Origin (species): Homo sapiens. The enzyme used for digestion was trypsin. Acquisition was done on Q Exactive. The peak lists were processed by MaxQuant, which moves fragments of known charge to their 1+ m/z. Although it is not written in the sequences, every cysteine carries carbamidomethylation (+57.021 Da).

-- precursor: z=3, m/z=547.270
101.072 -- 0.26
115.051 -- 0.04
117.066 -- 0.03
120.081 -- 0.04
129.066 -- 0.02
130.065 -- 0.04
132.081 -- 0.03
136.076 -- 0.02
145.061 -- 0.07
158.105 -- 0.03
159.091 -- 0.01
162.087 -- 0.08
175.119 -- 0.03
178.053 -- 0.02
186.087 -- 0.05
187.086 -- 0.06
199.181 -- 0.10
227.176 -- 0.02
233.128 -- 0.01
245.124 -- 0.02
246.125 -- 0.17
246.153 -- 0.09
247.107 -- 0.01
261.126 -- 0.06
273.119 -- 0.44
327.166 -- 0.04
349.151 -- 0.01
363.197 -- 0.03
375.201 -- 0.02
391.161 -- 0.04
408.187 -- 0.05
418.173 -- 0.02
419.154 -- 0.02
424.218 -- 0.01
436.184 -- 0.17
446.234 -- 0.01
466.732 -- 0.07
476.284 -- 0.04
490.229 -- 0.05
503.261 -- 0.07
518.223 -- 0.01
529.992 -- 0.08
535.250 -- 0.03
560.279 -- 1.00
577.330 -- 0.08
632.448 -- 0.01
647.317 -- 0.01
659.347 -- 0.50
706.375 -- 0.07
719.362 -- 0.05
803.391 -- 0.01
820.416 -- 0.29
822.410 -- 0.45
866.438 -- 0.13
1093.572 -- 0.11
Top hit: NSKELSDTMTKTER
Probability: 60%
Also possible: something else, probability 40%
Measured neutral mass: 1638.788 Da
Labelled peaks: y1 at 175.119, y7 at 866.438, b6 at 659.347